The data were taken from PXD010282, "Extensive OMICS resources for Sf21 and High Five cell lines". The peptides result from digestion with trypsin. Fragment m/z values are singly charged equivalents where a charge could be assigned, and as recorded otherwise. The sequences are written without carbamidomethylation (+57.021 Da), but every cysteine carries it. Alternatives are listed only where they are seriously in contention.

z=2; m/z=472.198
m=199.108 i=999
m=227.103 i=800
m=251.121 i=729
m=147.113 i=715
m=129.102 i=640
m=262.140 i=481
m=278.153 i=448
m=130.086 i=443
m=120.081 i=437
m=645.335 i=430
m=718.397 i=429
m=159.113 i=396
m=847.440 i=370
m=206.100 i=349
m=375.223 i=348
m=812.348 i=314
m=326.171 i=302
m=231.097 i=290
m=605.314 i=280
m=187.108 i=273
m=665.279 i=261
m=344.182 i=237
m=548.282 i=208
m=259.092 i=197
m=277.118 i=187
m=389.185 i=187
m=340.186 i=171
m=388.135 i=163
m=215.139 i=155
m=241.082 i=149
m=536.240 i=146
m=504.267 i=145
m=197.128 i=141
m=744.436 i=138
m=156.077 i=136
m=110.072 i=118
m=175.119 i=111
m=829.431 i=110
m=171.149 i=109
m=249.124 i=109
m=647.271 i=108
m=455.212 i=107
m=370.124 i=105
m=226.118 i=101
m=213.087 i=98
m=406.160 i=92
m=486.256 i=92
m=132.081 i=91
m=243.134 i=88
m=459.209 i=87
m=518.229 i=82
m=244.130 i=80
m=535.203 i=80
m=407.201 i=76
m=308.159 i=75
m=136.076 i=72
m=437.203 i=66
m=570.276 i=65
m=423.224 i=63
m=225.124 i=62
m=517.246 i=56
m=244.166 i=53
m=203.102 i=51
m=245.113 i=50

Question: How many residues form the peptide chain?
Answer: Number of residues: 7.

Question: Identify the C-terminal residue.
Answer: Residue: lysine (K).

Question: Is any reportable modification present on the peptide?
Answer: No modification to report.

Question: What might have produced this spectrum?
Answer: MFEEEMK
How sure: 0.99

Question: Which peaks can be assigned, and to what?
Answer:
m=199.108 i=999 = none
m=227.103 i=800 = none
m=251.121 i=729 = a2
m=147.113 i=715 = y1
m=129.102 i=640 = y1-H2O
m=262.140 i=481 = none
m=278.153 i=448 = y2
m=130.086 i=443 = y1-NH3
m=120.081 i=437 = F immonium
m=645.335 i=430 = none
m=718.397 i=429 = none
m=159.113 i=396 = none
m=847.440 i=370 = none
m=206.100 i=349 = none
m=375.223 i=348 = none
m=812.348 i=314 = y6
m=326.171 i=302 = none
m=231.097 i=290 = none
m=605.314 i=280 = none
m=187.108 i=273 = none
m=665.279 i=261 = y5
m=344.182 i=237 = none
m=548.282 i=208 = none
m=259.092 i=197 = none
m=277.118 i=187 = none
m=389.185 i=187 = y3-H2O
m=340.186 i=171 = none
m=388.135 i=163 = int EEE
m=215.139 i=155 = none
m=241.082 i=149 = none
m=536.240 i=146 = y4
m=504.267 i=145 = none
m=197.128 i=141 = none
m=744.436 i=138 = none
m=156.077 i=136 = none
m=110.072 i=118 = none
m=175.119 i=111 = none
m=829.431 i=110 = none
m=171.149 i=109 = none
m=249.124 i=109 = none
m=647.271 i=108 = y5-H2O
m=455.212 i=107 = none
m=370.124 i=105 = int EEE-H2O
m=226.118 i=101 = none
m=213.087 i=98 = none
m=406.160 i=92 = int FEE
m=486.256 i=92 = none
m=132.081 i=91 = none
m=243.134 i=88 = none
m=459.209 i=87 = none
m=518.229 i=82 = y4-H2O
m=244.130 i=80 = none
m=535.203 i=80 = int FEEE
m=407.201 i=76 = y3
m=308.159 i=75 = none
m=136.076 i=72 = none
m=437.203 i=66 = none
m=570.276 i=65 = none
m=423.224 i=63 = none
m=225.124 i=62 = none
m=517.246 i=56 = none
m=244.166 i=53 = none
m=203.102 i=51 = none
m=245.113 i=50 = none

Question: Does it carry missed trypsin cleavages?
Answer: No missed sites.

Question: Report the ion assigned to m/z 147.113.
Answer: mz=147.113; ion=y1; description=the last residue (K), charge 1+

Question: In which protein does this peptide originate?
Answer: NFX1-type zinc finger-containing protein 1 isoform X1 (LOC118268862, A0A9R0EJV6, Spodoptera frugiperda), residues 1867 to 1873 (other genes whose proteins hold it: 3).